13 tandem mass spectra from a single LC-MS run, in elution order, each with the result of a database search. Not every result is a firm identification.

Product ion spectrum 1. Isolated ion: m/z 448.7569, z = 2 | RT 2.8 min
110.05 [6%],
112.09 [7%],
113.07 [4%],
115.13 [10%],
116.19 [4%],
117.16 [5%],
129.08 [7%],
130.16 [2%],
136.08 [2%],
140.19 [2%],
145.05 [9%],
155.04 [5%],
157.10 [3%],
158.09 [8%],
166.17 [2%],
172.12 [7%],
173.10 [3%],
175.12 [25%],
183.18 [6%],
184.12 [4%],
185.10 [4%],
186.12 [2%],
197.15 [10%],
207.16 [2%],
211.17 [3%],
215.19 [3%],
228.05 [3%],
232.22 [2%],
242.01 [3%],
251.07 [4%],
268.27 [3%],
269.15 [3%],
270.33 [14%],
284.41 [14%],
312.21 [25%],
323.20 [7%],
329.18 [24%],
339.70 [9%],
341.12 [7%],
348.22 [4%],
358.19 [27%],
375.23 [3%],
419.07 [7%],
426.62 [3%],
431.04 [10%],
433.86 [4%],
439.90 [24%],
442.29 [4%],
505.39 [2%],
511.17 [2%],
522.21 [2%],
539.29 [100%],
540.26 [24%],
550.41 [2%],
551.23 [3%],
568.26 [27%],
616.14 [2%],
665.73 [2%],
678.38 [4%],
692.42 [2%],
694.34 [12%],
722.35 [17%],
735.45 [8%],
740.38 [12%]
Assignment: GSGRPLPGR (very strong)
Modified residues: none
Explained peaks: 145.05 -> b2, 157.10 -> y1-H2O, 158.09 -> y1-NH3, 175.12 -> y1, 215.19 -> y2-NH3, 232.22 -> y2, 270.33 -> y5(2+), 312.21 -> y3-NH3, 329.18 -> y3, 341.12 -> b4-NH3, 348.22 -> y6(2+), 358.19 -> b4, 439.90 -> parent-H2O(2+), 442.29 -> y4, 539.29 -> y5, 540.26 -> y5 13C, 551.23 -> b6-NH3, 568.26 -> b6, 678.38 -> y6-NH3, 694.34 -> a8, 722.35 -> b8, 735.45 -> y7-NH3

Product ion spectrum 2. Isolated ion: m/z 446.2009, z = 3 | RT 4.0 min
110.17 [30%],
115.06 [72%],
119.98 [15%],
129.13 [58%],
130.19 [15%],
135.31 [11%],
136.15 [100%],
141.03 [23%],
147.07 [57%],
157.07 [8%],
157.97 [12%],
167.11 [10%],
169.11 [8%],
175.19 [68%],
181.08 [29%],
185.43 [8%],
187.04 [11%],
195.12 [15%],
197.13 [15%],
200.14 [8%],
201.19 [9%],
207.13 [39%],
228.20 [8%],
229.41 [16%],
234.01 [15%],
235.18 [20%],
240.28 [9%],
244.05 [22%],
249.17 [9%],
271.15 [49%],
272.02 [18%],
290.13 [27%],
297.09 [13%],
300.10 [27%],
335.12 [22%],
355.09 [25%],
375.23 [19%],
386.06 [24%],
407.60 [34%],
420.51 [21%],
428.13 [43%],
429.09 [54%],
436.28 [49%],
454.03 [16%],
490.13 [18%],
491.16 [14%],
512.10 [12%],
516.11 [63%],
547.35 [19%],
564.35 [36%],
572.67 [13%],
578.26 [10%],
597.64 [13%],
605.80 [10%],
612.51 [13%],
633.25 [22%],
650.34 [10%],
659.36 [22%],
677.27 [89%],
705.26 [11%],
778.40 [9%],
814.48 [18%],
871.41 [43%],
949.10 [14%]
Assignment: AAYC(cam)GHLQTC(cam)R (very strong)
Modified residues: carbamidomethylation on C4 and carbamidomethylation on C10
Explained peaks: 110.17 -> H immonium, 115.06 -> a2, 136.15 -> Y immonium, 157.07 -> y1-H2O, 175.19 -> y1, 335.12 -> y2, 407.60 -> y6(2+), 436.28 -> y3 or y7(2+), 516.11 -> y8(2+), 564.35 -> y4, 597.64 -> y9(2+), 633.25 -> y10(2+), 677.27 -> y5, 814.48 -> y6, 871.41 -> y7

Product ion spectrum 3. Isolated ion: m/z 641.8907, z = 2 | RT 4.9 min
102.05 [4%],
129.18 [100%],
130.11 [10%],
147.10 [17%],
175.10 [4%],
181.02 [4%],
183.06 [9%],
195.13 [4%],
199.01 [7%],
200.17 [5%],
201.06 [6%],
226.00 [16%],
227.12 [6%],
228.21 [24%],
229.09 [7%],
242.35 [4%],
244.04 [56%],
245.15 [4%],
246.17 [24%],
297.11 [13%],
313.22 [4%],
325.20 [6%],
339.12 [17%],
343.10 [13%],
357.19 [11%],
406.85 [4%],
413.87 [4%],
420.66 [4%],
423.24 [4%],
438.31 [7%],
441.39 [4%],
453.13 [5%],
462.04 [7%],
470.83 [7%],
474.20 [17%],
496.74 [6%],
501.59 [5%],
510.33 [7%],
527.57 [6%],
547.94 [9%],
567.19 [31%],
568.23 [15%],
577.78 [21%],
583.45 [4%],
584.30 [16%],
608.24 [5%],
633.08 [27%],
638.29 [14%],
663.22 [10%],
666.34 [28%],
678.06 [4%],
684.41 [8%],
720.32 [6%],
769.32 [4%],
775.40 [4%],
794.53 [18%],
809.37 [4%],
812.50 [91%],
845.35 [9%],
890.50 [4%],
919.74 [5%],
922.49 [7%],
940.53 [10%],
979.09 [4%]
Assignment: ENVKPIKVEVK (very strong)
Modified residues: none
Explained peaks: 102.05 -> a1, 129.18 -> y1-H2O, 147.10 -> y1, 226.00 -> b2-H2O, 228.21 -> y2-H2O, 244.04 -> b2, 246.17 -> y2, 325.20 -> b3-H2O, 343.10 -> b3, 357.19 -> y3-H2O, 406.85 -> y7(2+), 453.13 -> b4-H2O, 470.83 -> y8(2+), 474.20 -> y4, 577.78 -> y10(2+), 584.30 -> y5-H2O, 633.08 -> parent-H2O(2+), 794.53 -> y7-H2O, 809.37 -> b7, 812.50 -> y7, 890.50 -> b8-H2O, 922.49 -> y8-H2O, 940.53 -> y8

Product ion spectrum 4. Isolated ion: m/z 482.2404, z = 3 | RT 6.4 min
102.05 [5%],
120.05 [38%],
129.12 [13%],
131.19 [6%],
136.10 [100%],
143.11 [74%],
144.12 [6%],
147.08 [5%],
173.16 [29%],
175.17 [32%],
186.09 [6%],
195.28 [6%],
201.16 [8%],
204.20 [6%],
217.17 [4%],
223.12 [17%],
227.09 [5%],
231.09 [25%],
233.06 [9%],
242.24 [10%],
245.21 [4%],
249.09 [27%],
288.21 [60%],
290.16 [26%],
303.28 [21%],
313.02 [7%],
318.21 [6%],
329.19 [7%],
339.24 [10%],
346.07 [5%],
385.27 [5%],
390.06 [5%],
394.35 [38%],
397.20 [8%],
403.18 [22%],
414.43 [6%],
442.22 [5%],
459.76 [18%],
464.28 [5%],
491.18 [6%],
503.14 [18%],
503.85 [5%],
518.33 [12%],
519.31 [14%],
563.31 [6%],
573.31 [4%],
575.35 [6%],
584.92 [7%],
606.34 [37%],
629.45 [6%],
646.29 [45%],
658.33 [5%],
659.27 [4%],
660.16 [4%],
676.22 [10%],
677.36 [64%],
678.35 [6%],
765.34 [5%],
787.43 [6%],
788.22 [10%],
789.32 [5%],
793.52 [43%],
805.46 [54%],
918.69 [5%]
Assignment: EFYSLQASSEKR (very strong)
Modified residues: none
Explained peaks: 102.05 -> a1, 120.05 -> F immonium, 136.10 -> Y immonium, 175.17 -> y1, 249.09 -> a2, 303.28 -> y2, 339.24 -> y6(2+), 394.35 -> y7-H2O(2+), 403.18 -> y7(2+), 459.76 -> y8(2+), 503.14 -> y9(2+), 519.31 -> y4, 584.92 -> y10(2+), 606.34 -> y5, 658.33 -> y11(2+), 677.36 -> y6, 678.35 -> y6 13C, 787.43 -> y7-H2O, 805.46 -> y7

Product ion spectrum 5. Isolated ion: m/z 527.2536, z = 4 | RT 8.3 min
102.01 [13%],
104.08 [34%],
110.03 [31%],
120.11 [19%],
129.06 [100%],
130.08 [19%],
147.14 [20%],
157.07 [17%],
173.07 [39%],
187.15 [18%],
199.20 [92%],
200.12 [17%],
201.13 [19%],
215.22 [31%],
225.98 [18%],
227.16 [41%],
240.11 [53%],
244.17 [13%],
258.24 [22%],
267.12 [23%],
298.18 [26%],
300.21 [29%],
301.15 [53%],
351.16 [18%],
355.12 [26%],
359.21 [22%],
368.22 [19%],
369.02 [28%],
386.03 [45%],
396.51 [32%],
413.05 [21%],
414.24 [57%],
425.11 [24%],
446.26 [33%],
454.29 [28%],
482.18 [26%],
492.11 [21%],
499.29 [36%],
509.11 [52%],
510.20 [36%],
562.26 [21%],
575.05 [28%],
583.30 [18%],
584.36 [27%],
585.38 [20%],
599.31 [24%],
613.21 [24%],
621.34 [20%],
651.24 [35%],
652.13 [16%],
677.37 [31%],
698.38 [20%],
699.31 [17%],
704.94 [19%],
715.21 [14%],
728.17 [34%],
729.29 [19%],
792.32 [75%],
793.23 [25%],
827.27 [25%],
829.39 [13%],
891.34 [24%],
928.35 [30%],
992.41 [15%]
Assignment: IIEKDVMEGVTVDDHMM(ox)K (weak) / IIEKDVMEGVTVDDHM(ox)MK (weak)
Same sequence; the site is what is uncertain.
Explained peaks (top candidate): 104.08 -> M immonium, 110.03 -> H immonium, 129.06 -> y1-H2O, 147.14 -> y1, 199.20 -> a2, 227.16 -> b2, 300.21 -> b5(2+), 425.11 -> y3, 446.26 -> y7(2+), 499.29 -> b9-H2O(2+), 562.26 -> y4, 575.05 -> y10(2+), 599.31 -> b5, 677.37 -> y5, 698.38 -> b6, 704.94 -> y12(2+), 792.32 -> y6, 793.23 -> y6 13C, 829.39 -> b7, 891.34 -> y7, 992.41 -> y8

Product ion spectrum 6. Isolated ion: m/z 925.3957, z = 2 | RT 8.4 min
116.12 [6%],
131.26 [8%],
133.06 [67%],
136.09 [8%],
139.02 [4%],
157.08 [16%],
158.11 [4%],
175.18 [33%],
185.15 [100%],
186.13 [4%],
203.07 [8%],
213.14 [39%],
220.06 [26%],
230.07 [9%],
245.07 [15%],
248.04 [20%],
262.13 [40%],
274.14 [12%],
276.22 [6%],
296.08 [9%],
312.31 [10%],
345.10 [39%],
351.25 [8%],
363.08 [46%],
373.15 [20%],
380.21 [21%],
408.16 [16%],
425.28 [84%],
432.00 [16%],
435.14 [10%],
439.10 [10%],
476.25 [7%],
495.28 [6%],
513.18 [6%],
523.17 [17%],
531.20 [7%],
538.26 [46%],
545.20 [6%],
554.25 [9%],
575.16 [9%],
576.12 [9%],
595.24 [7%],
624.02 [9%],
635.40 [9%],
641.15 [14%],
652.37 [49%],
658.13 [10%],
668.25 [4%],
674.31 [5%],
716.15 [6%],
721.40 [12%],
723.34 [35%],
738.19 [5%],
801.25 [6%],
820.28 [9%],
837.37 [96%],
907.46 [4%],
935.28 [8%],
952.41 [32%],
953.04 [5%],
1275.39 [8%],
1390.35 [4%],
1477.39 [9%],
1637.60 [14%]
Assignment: VIC(cam)SDC(cam)YDNANIYSR (very strong)
Modified residues: carbamidomethylation on C3 and carbamidomethylation on C6
Explained peaks: 136.09 -> Y immonium, 157.08 -> y1-H2O, 175.18 -> y1, 185.15 -> a2, 213.14 -> b2, 245.07 -> y2-NH3, 262.13 -> y2, 345.10 -> a3, 373.15 -> b3, 408.16 -> y3-NH3, 425.28 -> y3, 538.26 -> y4, 575.16 -> b5, 652.37 -> y5, 723.34 -> y6, 820.28 -> y7-NH3, 837.37 -> y7, 952.41 -> y8, 1275.39 -> y10, 1637.60 -> y13

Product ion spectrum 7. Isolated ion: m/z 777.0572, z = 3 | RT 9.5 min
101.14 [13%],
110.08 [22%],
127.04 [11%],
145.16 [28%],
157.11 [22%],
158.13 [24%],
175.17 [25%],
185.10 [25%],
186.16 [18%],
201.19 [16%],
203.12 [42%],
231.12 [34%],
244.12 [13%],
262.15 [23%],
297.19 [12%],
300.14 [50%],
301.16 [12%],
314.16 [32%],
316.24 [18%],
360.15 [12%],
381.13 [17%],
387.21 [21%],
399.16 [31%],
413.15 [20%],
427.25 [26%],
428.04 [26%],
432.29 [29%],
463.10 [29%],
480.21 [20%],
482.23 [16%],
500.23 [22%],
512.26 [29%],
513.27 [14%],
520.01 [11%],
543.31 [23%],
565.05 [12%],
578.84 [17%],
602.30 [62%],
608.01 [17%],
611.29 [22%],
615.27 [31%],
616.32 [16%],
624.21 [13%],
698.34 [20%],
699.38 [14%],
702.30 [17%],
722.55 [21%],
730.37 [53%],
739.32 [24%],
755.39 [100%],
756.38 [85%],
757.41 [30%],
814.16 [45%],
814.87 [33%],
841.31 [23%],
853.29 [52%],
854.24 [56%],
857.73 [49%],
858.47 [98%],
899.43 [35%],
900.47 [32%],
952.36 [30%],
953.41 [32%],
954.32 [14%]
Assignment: NAQLDADKSNVMALQQGIQER (strong)
Modified residues: none
Explained peaks: 157.11 -> y1-H2O, 158.13 -> a2 or y1-NH3, 175.17 -> y1, 314.16 -> b3, 427.25 -> b4, 432.29 -> y3, 602.30 -> y5, 730.37 -> y6, 739.32 -> y20(3+), 858.47 -> y7, 952.36 -> y17(2+)

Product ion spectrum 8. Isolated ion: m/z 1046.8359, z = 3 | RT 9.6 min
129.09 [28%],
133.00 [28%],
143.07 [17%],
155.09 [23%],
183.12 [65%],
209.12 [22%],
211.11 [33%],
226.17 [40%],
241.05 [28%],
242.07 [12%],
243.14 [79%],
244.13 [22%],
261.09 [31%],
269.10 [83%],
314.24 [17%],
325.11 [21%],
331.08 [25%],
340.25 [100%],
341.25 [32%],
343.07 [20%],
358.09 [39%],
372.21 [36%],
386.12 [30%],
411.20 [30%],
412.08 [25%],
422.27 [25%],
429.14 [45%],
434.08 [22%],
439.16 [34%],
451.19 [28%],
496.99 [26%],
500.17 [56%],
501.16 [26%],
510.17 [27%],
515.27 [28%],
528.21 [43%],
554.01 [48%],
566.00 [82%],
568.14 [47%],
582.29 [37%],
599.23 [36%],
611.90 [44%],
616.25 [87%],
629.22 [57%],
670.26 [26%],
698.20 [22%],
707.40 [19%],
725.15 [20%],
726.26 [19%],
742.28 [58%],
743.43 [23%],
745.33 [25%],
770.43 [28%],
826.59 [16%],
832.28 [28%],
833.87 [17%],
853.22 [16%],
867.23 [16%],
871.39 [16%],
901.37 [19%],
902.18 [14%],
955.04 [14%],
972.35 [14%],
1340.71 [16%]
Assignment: NKDAVNQMAVC(cam)PGNAVEPLPSNSENLQNK (strong)
Modified residues: carbamidomethylation on C11
Explained peaks: 129.09 -> y1-H2O, 243.14 -> b2, 261.09 -> y2, 358.09 -> b3, 386.12 -> b7(2+), 429.14 -> b4, 451.19 -> b8(2+), 510.17 -> b5-H2O, 528.21 -> b5, 566.00 -> y10(2+), 599.23 -> y5-NH3, 616.25 -> y5, 745.33 -> y6, 770.43 -> b7, 832.28 -> y7, 901.37 -> b8, 972.35 -> b9, 1340.71 -> y12

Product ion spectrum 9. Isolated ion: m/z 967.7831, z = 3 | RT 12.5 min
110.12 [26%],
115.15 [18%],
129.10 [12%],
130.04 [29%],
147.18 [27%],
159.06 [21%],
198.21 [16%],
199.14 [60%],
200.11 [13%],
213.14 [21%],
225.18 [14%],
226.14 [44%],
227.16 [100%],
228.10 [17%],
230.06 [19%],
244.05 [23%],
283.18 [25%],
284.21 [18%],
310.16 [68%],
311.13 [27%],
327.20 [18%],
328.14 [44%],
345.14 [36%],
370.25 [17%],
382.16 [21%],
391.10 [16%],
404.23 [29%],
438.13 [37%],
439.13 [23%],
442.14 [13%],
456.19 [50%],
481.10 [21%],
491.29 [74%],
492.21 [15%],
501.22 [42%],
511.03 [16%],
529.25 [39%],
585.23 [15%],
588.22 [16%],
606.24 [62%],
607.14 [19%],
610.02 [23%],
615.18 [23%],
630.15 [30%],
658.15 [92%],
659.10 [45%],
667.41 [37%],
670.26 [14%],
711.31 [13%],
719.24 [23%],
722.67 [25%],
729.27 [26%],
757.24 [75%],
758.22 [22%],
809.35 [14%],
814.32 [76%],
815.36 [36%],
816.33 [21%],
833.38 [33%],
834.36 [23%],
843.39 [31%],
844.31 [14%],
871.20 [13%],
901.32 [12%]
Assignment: FEDHEVGWLPETQPQGSMNLDSGSLK (strong)
Modified residues: none
Explained peaks: 110.12 -> H immonium, 129.10 -> y1-H2O, 130.04 -> y1-NH3, 147.18 -> y1, 159.06 -> W immonium, 404.23 -> y4, 491.29 -> y5, 492.21 -> y5 13C, 529.25 -> b4, 606.24 -> y6, 607.14 -> y6 13C, 658.15 -> b5, 659.10 -> b5 13C, 667.41 -> y13(2+), 670.26 -> b11(2+), 719.24 -> y7, 729.27 -> a6, 757.24 -> b6, 758.22 -> b6 13C, 814.32 -> b7, 815.36 -> b7 13C, 833.38 -> y8, 834.36 -> y8 13C

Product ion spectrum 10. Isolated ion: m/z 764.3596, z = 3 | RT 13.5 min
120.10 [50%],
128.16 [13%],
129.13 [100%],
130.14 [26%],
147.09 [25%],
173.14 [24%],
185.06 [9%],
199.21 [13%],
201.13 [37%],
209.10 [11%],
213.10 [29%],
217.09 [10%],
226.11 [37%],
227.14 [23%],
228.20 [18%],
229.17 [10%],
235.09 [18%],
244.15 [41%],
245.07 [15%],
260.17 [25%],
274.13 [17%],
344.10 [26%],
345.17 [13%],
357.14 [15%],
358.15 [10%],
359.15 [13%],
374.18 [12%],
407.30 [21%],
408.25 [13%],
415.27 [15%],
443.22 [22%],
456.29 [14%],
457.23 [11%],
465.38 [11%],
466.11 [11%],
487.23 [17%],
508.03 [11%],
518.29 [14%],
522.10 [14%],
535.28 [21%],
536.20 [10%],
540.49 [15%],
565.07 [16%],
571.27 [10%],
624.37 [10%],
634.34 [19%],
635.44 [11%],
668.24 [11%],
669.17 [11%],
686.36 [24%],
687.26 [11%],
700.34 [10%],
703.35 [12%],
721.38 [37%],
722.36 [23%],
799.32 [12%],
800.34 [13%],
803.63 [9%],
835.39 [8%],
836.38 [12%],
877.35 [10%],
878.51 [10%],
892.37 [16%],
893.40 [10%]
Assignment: VTGDFEDDFDAPFNPHLNLK (strong)
Modified residues: none
Explained peaks: 120.10 -> F immonium, 129.13 -> y1-H2O, 147.09 -> y1, 173.14 -> a2, 201.13 -> b2, 244.15 -> y4(2+), 260.17 -> y2, 357.14 -> y3-NH3, 374.18 -> y3, 487.23 -> y4, 571.27 -> b10(2+), 624.37 -> y5, 721.38 -> y6, 835.39 -> y7

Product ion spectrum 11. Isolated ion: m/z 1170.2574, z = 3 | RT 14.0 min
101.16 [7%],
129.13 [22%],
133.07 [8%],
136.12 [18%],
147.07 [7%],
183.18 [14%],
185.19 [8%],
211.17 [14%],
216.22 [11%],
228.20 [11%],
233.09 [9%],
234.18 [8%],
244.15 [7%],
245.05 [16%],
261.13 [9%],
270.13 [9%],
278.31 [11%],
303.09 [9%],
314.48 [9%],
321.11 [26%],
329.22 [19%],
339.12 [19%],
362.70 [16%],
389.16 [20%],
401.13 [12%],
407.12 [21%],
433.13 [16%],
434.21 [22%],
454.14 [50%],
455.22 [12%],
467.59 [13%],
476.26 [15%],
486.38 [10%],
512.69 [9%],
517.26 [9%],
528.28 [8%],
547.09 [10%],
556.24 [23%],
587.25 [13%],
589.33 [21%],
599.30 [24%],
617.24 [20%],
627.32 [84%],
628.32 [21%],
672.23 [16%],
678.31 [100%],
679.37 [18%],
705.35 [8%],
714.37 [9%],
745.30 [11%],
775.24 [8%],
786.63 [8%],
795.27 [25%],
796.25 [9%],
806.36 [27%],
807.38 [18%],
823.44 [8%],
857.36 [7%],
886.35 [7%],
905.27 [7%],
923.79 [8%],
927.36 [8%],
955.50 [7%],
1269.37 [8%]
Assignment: RGQLTAPAC(cam)SQVPLQDYQSALEASMKPFISSK (strong)
Modified residues: carbamidomethylation on C9
Explained peaks: 129.13 -> a1 or y1-H2O, 136.12 -> Y immonium, 147.07 -> y1, 228.20 -> b4(2+), 303.09 -> y3-H2O, 321.11 -> y3, 362.70 -> b7(2+), 434.21 -> y4, 512.69 -> y9(2+) or b10-H2O(2+), 528.28 -> a5, 556.24 -> b5, 599.30 -> a6, 627.32 -> b6, 628.32 -> b6 13C, 678.31 -> y6, 679.37 -> y6 13C, 806.36 -> y7, 807.38 -> y7 13C, 927.36 -> a9, 955.50 -> b9

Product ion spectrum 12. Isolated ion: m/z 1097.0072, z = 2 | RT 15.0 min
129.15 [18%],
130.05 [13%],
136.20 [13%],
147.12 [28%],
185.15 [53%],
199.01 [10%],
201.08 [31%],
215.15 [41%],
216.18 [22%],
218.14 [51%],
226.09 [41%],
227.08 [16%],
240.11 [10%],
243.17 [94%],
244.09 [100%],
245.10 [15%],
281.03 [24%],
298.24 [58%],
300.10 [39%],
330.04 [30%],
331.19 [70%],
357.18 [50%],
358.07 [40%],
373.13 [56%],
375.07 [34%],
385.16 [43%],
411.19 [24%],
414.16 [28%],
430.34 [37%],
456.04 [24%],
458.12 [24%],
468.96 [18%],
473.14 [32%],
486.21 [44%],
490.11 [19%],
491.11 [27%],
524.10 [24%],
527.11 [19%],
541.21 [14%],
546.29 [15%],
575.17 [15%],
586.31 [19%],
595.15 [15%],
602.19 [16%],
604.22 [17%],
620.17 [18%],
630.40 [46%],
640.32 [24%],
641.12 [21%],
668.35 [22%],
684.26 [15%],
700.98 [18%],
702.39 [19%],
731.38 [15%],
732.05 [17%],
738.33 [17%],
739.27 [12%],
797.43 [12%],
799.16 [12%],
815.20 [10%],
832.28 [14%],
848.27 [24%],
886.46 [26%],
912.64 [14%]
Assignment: IENEMDPSDISNSMAEVLAK (very strong)
Modified residues: none
Explained peaks: 129.15 -> y1-H2O, 147.12 -> y1, 215.15 -> a2, 218.14 -> y2, 243.17 -> b2, 331.19 -> y3, 357.18 -> b3, 430.34 -> y4, 486.21 -> b4, 630.40 -> y6, 731.38 -> y14(2+)

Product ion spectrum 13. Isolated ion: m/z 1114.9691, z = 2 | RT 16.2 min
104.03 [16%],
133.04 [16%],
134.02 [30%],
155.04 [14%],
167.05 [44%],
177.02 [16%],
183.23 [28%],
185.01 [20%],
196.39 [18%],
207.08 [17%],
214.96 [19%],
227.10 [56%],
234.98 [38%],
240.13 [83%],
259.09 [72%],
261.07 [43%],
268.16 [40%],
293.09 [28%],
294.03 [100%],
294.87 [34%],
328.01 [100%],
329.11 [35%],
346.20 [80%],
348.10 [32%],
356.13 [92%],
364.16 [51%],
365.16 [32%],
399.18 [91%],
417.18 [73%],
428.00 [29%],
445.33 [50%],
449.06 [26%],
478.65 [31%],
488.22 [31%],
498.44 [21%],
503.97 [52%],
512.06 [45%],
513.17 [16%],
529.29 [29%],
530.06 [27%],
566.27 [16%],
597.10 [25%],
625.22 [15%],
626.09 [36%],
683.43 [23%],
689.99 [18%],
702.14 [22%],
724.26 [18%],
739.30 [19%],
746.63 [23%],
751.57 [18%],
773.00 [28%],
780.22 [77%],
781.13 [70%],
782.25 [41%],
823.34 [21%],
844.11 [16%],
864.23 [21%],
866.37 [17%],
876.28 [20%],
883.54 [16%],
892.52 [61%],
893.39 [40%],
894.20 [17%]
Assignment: (pyro)-QM(ox)SVPGIFNPHEIPEEMC(cam)D (very strong)
Modified residues: cyclisation to pyroglutamate on the N-terminus, oxidation on M2 and carbamidomethylation on C18
Explained peaks: 104.03 -> M immonium, 134.02 -> y1, 259.09 -> b2, 294.03 -> y2, 346.20 -> b3, 445.33 -> b4, 683.43 -> y5, 780.22 -> y6

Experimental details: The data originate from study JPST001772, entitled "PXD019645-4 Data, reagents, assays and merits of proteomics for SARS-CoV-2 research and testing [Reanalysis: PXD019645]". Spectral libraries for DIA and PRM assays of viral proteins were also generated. Enzymatic digestion was performed using trypsin. Instrument: Orbitrap Fusion Lumos. Fragments were measured at unit resolution, so match them within 0.5 m/z.